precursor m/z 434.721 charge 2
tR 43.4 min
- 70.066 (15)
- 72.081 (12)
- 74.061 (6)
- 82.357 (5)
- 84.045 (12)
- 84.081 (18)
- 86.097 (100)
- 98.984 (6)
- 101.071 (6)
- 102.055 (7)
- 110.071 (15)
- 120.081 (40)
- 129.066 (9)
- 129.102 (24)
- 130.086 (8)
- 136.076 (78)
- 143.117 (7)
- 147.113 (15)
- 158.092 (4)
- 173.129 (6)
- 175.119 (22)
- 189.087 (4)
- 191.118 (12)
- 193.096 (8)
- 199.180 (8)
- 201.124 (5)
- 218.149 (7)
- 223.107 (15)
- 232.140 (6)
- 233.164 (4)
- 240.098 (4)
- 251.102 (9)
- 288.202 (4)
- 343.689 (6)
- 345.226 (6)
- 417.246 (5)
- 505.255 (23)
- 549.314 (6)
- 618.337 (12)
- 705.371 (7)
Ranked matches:
1) YSIC[Carbamidomethyl]LGR, 99%
Modified residues: carbamidomethylation on C4 | Elemental formula: C37H61N11O11S | Calculated mass: 867.4273 Da | Matched intensity: 52% | Protein: Ubiquitin carboxyl-terminal hydrolase 47 (A0A7M7QBM2) | Protein's organism: Nasonia vitripennis | Residues the ladder does not order: none
Peak assignments: 86.097 Imm-L/I; 136.076 Imm-Y; 158.092 y1-NH3; 173.129 internal SI-CO; 175.119 y1; 201.124 internal SI; 223.107 a2; 232.140 y2; 251.102 b2; 345.226 y3; 505.255 y4; 618.337 y5; 705.371 y6

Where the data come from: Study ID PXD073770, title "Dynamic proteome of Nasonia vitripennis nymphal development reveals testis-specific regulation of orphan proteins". In terms of species, the sample is from Nasonia vitripennis. The digesting enzyme was trypsin. The mass spectrometer used for acquisition was Q Exactive HF.